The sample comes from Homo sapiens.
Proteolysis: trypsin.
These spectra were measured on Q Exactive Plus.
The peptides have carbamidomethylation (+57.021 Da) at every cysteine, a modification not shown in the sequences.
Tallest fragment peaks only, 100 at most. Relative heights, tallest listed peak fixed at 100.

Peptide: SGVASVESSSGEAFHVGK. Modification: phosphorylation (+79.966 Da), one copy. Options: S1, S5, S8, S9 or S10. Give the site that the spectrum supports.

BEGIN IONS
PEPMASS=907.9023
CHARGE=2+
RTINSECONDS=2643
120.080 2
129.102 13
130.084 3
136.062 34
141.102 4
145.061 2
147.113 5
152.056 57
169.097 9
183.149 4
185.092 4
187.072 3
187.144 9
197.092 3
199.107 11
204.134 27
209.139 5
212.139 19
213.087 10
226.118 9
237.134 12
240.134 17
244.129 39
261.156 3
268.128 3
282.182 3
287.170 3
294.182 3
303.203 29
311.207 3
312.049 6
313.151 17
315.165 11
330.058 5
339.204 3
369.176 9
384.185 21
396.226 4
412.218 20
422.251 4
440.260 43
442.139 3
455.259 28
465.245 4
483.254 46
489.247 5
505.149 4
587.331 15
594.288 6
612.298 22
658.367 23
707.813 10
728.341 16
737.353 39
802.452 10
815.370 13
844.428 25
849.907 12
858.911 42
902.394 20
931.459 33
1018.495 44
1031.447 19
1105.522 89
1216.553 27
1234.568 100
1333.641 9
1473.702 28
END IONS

What is seen for y11 at 1105.522, y12 at 1234.568 and y13 at 1333.641 fits S5 and does not fit S8. Putting the modification on S5 matches b2 at 145.061, b3 at 244.129 and b4 at 315.165; putting it on S1 does not. There is a fit between y10 at 1018.495, y11 at 1105.522 and y12 at 1234.568 and S5, and none between y10 at 1018.495, y11 at 1105.522 and y12 at 1234.568 and S9. The modification is assigned to S5: SGVAS(ph)VESSSGEAFHVGK.

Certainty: 0.99
Fragment annotation: y1 147.113, y2 204.134, y3 303.203, y4 440.260, y5 587.331, y6 658.367, y8 844.428, y9 931.459, y10 1018.495, y11 1105.522, y12 1234.568, y13 1333.641, b2 145.061, b3 244.129, b4 315.165, y1-H2O 129.102, y1-NH3 130.084, y4-H2O 422.251, y12-H2O 1216.553, y15-H3PO4 1473.702, y15-H3PO4++ 737.353, b3-H2O 226.118, b5-H3PO4 384.185, b6-H3PO4 483.254, b7-H3PO4 612.298, b15-H3PO4++ 707.813, a4 287.170, precursor-H3PO4++ 858.911, int. GE 187.072, int. HV-CO 209.139, int. HV 237.134, imm. F 120.080